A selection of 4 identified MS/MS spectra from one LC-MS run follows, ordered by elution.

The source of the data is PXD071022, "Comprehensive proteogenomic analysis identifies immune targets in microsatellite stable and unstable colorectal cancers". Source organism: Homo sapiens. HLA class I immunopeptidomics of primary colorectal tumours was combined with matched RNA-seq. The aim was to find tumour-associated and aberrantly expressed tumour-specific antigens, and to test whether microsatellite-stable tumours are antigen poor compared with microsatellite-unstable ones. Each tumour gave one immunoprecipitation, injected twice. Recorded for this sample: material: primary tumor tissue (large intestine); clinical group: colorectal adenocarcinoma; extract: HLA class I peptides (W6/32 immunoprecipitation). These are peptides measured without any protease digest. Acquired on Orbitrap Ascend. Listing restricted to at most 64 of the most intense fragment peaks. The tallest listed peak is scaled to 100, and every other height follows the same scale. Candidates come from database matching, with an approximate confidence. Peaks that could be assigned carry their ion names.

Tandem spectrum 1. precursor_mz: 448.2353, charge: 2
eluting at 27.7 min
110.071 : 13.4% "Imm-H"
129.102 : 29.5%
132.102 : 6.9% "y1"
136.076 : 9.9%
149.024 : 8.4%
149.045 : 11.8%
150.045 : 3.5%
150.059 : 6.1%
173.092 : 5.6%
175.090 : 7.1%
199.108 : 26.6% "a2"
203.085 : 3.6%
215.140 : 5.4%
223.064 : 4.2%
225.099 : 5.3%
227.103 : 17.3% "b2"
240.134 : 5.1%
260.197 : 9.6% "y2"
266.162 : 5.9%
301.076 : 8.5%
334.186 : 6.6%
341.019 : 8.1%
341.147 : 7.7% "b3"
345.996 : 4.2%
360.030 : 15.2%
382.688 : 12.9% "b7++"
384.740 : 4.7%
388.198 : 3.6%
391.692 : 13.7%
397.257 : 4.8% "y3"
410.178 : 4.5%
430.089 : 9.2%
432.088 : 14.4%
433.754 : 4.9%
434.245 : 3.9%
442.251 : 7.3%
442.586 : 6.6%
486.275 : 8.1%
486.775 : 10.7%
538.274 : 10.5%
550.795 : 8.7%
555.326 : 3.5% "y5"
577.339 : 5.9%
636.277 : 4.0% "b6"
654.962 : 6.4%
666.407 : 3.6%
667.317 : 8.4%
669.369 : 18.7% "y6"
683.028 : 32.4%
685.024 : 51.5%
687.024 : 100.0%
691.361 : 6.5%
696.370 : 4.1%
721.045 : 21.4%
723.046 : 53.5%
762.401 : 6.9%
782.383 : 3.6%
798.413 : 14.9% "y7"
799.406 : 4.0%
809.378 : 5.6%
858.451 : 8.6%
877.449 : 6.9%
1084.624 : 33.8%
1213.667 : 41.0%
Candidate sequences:
- PENASHKL	high
Organism: Homo sapiens

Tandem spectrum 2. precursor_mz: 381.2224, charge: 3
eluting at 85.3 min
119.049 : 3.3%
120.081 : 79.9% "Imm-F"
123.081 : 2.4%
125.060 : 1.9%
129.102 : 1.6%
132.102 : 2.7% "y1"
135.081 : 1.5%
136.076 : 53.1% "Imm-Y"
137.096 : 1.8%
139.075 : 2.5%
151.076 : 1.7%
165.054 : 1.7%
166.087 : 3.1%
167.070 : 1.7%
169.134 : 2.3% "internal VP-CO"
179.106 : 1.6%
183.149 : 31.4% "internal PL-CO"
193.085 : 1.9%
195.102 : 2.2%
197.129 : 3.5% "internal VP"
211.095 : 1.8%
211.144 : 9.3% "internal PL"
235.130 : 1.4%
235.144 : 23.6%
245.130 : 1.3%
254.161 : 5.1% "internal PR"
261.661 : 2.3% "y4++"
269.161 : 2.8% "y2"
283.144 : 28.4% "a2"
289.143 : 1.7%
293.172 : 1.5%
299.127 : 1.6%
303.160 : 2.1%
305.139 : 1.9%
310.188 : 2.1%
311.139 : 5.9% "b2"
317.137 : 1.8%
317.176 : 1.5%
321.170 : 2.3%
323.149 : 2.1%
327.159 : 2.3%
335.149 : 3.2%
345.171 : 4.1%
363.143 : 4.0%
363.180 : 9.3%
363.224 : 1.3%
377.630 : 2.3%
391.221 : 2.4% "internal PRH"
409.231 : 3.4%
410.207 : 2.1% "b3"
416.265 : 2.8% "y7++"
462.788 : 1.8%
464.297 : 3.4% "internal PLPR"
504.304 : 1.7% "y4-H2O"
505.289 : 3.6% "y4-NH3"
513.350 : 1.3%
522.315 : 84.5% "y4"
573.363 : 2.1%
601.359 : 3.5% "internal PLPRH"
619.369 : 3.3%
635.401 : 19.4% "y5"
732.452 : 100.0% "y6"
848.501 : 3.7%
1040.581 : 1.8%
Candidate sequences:
- FYVPLPRHL	high
Organism: Homo sapiens

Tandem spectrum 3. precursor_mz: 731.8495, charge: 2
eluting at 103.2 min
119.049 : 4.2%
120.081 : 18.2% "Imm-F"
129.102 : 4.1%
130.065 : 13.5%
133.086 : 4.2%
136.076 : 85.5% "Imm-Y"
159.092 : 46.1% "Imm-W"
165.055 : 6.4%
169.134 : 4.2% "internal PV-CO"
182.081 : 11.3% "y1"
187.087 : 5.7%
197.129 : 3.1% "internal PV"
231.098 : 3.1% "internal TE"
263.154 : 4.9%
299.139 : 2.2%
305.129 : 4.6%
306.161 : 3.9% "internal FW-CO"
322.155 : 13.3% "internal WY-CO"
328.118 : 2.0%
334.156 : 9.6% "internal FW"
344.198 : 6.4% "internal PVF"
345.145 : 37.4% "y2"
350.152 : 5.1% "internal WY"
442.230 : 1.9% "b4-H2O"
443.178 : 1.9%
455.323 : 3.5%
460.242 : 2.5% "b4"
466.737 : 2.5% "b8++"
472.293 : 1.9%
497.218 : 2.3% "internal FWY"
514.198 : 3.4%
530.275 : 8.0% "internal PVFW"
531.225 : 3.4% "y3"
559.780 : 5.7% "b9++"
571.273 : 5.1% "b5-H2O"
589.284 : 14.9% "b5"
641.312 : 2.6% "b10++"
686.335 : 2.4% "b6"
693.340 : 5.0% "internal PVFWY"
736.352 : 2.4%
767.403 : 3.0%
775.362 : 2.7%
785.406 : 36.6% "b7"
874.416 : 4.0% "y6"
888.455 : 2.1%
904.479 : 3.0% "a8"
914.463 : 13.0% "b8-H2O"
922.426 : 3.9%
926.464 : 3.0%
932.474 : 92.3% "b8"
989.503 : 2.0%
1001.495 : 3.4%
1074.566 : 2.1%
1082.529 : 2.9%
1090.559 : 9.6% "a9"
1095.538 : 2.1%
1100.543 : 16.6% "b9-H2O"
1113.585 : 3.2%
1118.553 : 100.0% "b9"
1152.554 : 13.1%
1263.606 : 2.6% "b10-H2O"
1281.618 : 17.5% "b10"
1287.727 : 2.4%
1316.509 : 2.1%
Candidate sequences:
- KTETEPVFWYY	high
Organism: Homo sapiens

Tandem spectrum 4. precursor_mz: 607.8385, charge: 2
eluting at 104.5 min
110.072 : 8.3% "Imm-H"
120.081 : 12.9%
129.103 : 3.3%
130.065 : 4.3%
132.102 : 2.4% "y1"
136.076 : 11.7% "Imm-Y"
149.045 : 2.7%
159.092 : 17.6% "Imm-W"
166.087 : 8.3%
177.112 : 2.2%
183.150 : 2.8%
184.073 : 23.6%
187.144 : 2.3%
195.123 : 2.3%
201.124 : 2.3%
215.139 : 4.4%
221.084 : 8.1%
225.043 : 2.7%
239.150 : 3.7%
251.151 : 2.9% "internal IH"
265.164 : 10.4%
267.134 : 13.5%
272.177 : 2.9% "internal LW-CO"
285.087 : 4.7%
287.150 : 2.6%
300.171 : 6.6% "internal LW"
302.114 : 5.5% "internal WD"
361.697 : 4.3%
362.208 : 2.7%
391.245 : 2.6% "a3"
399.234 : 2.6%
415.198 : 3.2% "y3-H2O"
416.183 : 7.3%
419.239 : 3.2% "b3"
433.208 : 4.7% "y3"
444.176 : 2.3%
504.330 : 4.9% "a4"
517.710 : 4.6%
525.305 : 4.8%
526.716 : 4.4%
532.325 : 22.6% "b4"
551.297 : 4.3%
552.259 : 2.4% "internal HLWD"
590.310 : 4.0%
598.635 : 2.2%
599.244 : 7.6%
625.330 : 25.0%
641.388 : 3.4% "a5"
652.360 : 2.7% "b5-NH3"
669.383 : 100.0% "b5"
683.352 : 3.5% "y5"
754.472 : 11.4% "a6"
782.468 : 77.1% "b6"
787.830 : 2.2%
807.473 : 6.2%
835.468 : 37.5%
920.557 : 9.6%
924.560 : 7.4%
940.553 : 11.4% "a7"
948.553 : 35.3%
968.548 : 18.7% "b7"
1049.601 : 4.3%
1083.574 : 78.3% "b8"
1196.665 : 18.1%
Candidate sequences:
- RYVIHLWDL	high
Organism: Homo sapiens